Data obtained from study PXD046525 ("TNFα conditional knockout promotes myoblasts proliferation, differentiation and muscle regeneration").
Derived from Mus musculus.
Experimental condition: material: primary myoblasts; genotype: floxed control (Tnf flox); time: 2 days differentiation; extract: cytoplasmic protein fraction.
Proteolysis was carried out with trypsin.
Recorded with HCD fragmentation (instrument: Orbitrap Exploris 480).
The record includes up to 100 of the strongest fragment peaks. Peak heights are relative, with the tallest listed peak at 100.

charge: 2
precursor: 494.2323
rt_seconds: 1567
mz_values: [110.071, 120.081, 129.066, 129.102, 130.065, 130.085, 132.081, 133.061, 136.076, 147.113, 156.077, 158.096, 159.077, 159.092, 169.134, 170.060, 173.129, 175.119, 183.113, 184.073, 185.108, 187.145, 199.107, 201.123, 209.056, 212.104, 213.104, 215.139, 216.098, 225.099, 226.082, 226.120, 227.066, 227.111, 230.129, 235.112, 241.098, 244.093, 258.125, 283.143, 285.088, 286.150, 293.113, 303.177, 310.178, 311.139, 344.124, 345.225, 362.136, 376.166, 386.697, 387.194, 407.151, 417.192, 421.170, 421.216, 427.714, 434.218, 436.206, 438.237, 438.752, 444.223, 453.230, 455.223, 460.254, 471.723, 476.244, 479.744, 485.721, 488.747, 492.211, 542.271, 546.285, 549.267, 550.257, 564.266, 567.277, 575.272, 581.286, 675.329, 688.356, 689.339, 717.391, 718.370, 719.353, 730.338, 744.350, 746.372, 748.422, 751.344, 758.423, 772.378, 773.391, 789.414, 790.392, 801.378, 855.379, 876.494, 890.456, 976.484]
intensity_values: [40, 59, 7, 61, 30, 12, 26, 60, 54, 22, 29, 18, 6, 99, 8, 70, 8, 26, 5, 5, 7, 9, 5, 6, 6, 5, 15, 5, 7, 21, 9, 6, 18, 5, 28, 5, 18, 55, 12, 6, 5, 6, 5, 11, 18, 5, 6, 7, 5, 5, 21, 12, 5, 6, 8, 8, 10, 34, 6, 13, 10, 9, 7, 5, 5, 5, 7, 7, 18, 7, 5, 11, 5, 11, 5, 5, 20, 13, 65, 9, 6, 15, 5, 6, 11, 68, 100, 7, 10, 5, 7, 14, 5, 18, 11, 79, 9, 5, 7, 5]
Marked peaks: 147.113 -> y1 | 310.178 -> y2 | 438.237 -> y3 | 567.277 -> y4 | 730.338 -> y5 | 801.378 -> y6 | 258.125 -> b2 | 129.102 -> y1-H2O | 130.085 -> y1-NH3 | 421.216 -> y3-NH3 | 549.267 -> y4-H2O | 550.257 -> y4-NH3 | 230.129 -> a2 | 485.721 -> parent-NH3++ | 421.170 -> internal-YEQ | 492.211 -> internal-AYEQ | 136.076 -> imm. Y | 159.092 -> imm. W
First choice: WAYEQYK - very strong
Formula: C48H62N10O13
Monoisotopic mass: 986.4498 Da
Precursor mass error: +0.3 ppm
Share of listed intensity explained: 32%
Cleavages seen: 6 of 6
From protein: Mitochondrial adenyl nucleotide antiporter SLC25A24 (Slc25a24, Q8BMD8)
Protein positions: 268-274
Protein's organism: Mus musculus
Cleavage: one end was not made by the enzyme
Order not shown by the fragments: none